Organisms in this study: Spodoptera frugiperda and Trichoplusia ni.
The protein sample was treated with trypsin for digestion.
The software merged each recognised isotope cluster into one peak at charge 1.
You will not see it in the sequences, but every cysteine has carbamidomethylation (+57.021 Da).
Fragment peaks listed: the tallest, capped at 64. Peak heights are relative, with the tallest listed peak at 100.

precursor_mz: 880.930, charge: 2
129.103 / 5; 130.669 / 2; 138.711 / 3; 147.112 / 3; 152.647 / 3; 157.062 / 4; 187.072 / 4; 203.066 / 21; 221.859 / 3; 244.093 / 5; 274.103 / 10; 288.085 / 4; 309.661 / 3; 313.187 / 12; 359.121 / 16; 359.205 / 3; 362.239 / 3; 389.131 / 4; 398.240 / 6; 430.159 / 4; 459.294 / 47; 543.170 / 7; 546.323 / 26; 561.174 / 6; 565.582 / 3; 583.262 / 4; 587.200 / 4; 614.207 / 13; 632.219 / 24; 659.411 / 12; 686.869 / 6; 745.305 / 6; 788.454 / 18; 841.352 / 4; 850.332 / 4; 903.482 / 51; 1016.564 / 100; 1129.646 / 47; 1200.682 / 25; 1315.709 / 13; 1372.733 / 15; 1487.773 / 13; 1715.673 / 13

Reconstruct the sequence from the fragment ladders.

Taking the precursor at m/z 880.930 with its charge of 2+, we get a neutral mass of 1759.845 Da.

y-ion series, C-terminus onward, starting at 19.018 (water plus a proton):
y1 147.112: +128.094 = K
y3 362.239: +215.127 = a gap that fits K + S (order open)
y4 459.294: +97.055 = P
y5 546.323: +87.029 = S
y6 659.411: +113.088 = L/I
y7 788.454: +129.043 = E
y8 903.482: +115.028 = D
y9 1016.564: +113.082 = L/I
y10 1129.646: +113.082 = L/I
y11 1200.682: +71.036 = A
y12 1315.709: +115.027 = D
y13 1372.733: +57.024 = G
y14 1487.773: +115.040 = D
The last y ion falls 273.08 short of MH+, which corresponds to an unresolved gap

b series from the N-terminal end, starting value H+ (1.007):
b2 203.066: +202.059 = a gap that fits A + M, or D + S (order open)
b3 274.103: +71.037 = A
b4 389.131: +115.028 = D
b6 561.174: +172.043 = a gap that fits D + G (order open)
b7 632.219: +71.045 = A
b8 745.305: +113.086 = L/I

From these steps alone: [202.059]ADGDALLDELSP[215.127]K. L is written for L/I.

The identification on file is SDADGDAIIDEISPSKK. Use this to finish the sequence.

SD accounts for the 202.059 gap (calc. 202.059).
SK accounts for the 215.127 gap (calc. 215.127).
Whole peptide: calculated 1759.848 Da, measured 1759.845.

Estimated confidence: near certain, 99%
Assignments: {"129.103": "y1-H2O+", "147.112": "y1+", "187.072": "internal DA", "203.066": "b2+", "244.093": "internal ADG", "274.103": "b3+", "288.085": "internal DGD", "313.187": "internal PSK", "359.121": "internal DADG", "362.239": "y3+", "389.131": "b4+", "459.294": "y4+", "543.170": "b6-H2O+", "546.323": "y5+", "561.174": "b6+", "614.207": "b7-H2O+", "632.219": "b7+", "659.411": "y6+", "686.869": "y13++", "745.305": "b8+", "788.454": "y7+", "903.482": "y8+", "1016.564": "y9+", "1129.646": "y10+", "1200.682": "y11+", "1315.709": "y12+", "1372.733": "y13+", "1487.773": "y14+"}